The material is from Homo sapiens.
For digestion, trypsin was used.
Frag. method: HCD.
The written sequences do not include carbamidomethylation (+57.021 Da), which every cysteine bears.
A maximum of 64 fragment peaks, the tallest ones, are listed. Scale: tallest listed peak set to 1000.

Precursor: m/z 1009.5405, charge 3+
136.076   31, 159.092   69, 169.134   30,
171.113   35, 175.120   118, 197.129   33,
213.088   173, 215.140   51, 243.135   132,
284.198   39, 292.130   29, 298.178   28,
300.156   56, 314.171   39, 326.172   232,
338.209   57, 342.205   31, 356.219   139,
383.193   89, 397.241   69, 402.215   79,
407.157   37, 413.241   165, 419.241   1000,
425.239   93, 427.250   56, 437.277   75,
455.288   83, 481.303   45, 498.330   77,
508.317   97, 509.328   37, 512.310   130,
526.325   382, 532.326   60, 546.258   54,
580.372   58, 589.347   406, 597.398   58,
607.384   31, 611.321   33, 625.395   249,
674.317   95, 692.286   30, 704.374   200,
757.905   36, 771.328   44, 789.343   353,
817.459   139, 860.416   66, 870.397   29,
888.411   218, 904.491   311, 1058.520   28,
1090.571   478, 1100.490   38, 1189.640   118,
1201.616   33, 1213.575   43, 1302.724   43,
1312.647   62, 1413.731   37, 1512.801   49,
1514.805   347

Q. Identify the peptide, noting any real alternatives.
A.
- ELLVAVPVGEYQDVPDLVWSLDGIPFR | 99%

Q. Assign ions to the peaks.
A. 419.241 -> y3, 1090.571 -> y9, 589.347 -> y5, 526.325 -> b5, 1514.805 -> y13, 904.491 -> y8, 625.395 -> b6, 326.172 -> PDL internal, 704.374 -> y6, 213.088 -> PD internal, 356.219 -> b3, 817.459 -> y7, 243.135 -> b2, 1189.640 -> y10, 175.120 -> y1, 508.317 -> b5-H2O, 674.317 -> PVGEYQ internal, 425.239 -> VPDL internal, 383.193 -> PVGE internal, 455.288 -> b4, 402.215 -> y3-NH3, 498.330 -> a5, 437.277 -> b4-H2O, 159.092 -> imm W, 532.326 -> y4, 597.398 -> a6, 338.209 -> b3-H2O, 546.258 -> PVGEY internal, 215.140 -> a2, 1512.801 -> b14, 1302.724 -> y11, 284.198 -> LVA internal, 407.157 -> YQD internal, 1413.731 -> b13, 757.905 -> y13++, 171.113 -> VA internal, 611.321 -> PDLVW internal, 1201.616 -> y21++, 197.129 -> VP internal, 607.384 -> b6-H2O, 136.076 -> imm Y, 169.134 -> VP-CO internal, 292.130 -> YQ internal

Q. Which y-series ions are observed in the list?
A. y1, y3, y4, y5, y6, y7, y8, y9, y10, y11, y13 and y21.